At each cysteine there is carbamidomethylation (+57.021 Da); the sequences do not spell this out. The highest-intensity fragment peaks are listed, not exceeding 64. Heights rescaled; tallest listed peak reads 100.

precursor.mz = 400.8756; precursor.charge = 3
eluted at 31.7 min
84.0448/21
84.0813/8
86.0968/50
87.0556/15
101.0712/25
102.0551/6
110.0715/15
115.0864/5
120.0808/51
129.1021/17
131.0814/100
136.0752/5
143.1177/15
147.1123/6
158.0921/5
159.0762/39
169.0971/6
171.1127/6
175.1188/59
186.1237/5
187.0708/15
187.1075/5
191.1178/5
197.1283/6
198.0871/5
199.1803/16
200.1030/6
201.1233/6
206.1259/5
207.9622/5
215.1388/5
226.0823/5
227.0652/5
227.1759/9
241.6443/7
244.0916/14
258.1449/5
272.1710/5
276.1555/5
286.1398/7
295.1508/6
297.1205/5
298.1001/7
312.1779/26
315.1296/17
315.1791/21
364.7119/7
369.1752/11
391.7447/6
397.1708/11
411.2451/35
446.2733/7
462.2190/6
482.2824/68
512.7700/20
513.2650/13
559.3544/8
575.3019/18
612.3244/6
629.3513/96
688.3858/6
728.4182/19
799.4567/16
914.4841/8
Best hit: SAQDAVFAVHR, 99%
Mods: none
Formula: C52H81N17O16
Calculated monoisotopic mass: 1199.6047 Da
Bonds covered: 9 of 10
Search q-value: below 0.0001
Taxon: Amycolatopsis mediterranei
Residues whose order the peaks leave open: S1-A2
Assigned peaks:
84.0448,Q-NH3 immonium
101.0712,Q immonium
110.0715,H immonium
120.0808,F immonium
131.0814,a2
143.1177,internal AV-CO
158.0921,y1-NH3
159.0762,b2
171.1127,internal AV
175.1188,y1
187.0708,internal DA
200.1030,internal AQ
206.1259,y3++
241.6443,y4++
244.0916,internal QD
286.1398,internal DAV
295.1508,y2-NH3
312.1779,y2
315.1296,internal AQD
315.1791,y5++
364.7119,y6++
411.2451,y3
482.2824,y4
512.7700,y9-H2O++
513.2650,y9-NH3++
612.3244,y5-NH3
629.3513,y5
728.4182,y6
799.4567,y7
914.4841,y8

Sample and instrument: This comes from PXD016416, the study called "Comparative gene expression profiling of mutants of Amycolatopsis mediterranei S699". Species sampled: Amycolatopsis mediterranei S699. Conditions of this sample: material: cells. The digest was prepared with trypsin. The mass spectrometer used for acquisition was Q Exactive.